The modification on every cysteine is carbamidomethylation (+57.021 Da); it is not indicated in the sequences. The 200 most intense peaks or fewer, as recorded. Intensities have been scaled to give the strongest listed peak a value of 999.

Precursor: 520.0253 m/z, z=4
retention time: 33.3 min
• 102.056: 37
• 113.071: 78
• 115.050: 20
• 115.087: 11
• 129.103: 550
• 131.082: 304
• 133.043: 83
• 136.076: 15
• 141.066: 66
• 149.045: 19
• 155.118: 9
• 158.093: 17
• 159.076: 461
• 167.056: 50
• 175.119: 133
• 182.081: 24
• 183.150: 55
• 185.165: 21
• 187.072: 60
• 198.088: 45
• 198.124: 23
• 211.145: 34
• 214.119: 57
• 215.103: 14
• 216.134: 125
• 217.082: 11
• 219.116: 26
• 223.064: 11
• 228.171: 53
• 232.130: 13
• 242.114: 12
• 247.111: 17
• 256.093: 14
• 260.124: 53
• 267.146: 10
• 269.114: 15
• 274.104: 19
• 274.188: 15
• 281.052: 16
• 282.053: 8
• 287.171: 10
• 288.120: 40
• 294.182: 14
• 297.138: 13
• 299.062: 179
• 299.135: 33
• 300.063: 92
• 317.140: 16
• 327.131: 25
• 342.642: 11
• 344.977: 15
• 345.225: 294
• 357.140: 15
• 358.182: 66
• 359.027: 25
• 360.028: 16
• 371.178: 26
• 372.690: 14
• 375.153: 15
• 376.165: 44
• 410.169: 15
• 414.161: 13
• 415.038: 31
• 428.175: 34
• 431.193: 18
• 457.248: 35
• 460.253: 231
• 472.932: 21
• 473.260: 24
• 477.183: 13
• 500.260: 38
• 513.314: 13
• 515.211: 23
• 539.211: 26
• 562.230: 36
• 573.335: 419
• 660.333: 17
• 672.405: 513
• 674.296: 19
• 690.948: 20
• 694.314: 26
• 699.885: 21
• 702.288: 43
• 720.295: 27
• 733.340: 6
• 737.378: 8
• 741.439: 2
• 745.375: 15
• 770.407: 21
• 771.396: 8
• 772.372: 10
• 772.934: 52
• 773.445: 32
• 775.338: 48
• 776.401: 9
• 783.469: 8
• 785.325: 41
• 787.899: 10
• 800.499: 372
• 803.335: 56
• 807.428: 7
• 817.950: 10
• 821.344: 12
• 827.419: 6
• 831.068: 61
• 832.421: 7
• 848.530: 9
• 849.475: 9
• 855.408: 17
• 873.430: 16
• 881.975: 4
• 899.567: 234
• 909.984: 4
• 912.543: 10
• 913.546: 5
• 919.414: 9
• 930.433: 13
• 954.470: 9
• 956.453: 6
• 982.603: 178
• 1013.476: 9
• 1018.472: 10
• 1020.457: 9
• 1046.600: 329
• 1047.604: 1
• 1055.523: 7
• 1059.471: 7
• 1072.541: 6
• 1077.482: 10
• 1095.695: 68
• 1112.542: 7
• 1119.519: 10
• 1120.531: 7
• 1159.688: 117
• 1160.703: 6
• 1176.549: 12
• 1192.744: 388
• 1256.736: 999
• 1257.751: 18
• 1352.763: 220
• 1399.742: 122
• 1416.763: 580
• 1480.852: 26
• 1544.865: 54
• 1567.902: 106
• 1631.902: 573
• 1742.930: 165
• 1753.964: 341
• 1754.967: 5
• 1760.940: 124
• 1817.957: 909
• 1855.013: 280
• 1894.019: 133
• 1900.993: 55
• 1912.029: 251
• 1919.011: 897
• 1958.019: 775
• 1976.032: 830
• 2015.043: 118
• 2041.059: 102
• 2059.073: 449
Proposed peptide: TGTGESKCPLM[Oxidation]VKVLDAVR
Confidence: 99%
Modified residues: oxidation on M11 | Molecular formula: C87H153N25O29S2 | Precursor mass error: +0.6 ppm | Share of listed intensity explained: 80% | Bond coverage: 18 of 18 | From protein: Transthyretin (TTR, P02766) | Location: 23-41 | Precursor neutral mass: 2076.072 Da | Residues whose order the peaks leave open: none
Annotation:
y1: 175.119
y2: 274.188
y3: 345.225
y4: 460.253
y5: 573.335
y5(2+): 287.171
y6: 672.405
y7: 800.499
y8: 899.567
y9: 1046.600
y10: 1159.688
y11: 1256.736
y12: 1416.763
y12(3+): 472.932
y13: 1544.865
y13(2+): 772.934
y14: 1631.902
y15: 1760.940
y16: 1817.957
y17: 1919.011
y18: 1976.032
b2: 159.076
b3: 260.124
b8: 821.344
y1-NH3: 158.093
y7-NH3: 783.469
y9-CH4SO: 982.603
y10-CH4SO: 1095.695
y11-CH4SO: 1192.744
y12-CH4SO: 1352.763
y12-NH3: 1399.742
y12-H2O(2+): 699.885
y14-CH4SO: 1567.902
y15-H2O: 1742.930
y16-CH4SO: 1753.964
y17-CH4SO: 1855.013
y17-H2O: 1900.993
y18-CH4SO: 1912.029
y18-H2O: 1958.019
b2-H2O: 141.066
b3-H2O: 242.114
b4-H2O: 299.135
b5-H2O: 428.175
b6-H2O: 515.211
b8-H2O: 803.335
b10-H2O: 1013.476
a2: 131.082
a3: 232.130
PL-CO internal: 183.150
GE internal: 187.072
SK-H2O internal: 198.124
PL internal: 211.145
SK internal: 216.134
ES internal: 217.082
M[Oxidation]V-CO internal: 219.116
VK internal: 228.171
M[Oxidation]V internal: 247.111
GES-H2O internal: 256.093
GES internal: 274.104
TGE internal: 288.120
PLM[Oxidation] internal: 358.182
TGES internal: 375.153
SKC internal: 376.165
PLM[Oxidation]V internal: 457.248
immonium E: 102.056
immonium C(cam): 133.043
y9 13C: 1047.604
y16-CH4SO 13C: 1754.967

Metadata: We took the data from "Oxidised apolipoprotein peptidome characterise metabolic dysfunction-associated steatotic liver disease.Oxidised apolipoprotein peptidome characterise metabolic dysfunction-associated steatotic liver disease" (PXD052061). Derived from Homo sapiens. The sample: material: serum. Digestion protocol: none (no protease). Acquisition instrument: Q Exactive.